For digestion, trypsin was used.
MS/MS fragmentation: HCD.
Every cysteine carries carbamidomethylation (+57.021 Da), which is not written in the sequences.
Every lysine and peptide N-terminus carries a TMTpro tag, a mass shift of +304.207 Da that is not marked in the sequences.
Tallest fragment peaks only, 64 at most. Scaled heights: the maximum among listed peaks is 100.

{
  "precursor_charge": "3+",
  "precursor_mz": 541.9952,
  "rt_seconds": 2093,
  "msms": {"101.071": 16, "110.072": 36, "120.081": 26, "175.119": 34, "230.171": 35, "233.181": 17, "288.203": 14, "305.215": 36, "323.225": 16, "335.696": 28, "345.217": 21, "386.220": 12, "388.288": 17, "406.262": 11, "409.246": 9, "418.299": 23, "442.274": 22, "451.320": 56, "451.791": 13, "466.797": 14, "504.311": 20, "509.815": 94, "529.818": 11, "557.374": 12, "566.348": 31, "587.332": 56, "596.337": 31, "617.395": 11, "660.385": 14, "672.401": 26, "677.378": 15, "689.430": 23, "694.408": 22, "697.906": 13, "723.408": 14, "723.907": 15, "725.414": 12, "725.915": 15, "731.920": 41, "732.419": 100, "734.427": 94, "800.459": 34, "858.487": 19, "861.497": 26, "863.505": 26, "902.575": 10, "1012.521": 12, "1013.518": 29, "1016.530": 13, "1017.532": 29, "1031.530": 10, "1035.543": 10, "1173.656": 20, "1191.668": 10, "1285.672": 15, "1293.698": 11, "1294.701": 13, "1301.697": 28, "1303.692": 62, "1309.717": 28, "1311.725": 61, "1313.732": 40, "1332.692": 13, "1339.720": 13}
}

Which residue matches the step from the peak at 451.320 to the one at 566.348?
The peaks are 115.028 apart, matching aspartate (D) with residue mass 115.027.

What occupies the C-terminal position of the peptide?
Lysine, i.e. K.

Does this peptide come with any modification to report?
None to report.

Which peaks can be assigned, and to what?
451.320 y1+ +K; 566.348 y2+ +D; 694.408 y3+ +Q; 418.299 b1+ +I; 689.430 b3+ +RD; 345.217 b3++; 409.246 b4++ +Q; 529.818 b6++ +IQ; 1173.656 b7+ +D; 587.332 b7++; 677.378 y3-NH3+; 557.374 b2-NH3+; 672.401 b3-NH3+; 800.459 b4-NH3+; 101.071 Imm-Q; 305.215 tag ion

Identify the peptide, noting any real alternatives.
IRDQIQDK (0.99)

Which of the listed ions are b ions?
b1, b3, b4, b6 and b7.

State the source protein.
Nesprin-1 (SYNE1, Q8NF91, Homo sapiens), residues 5409 to 5416.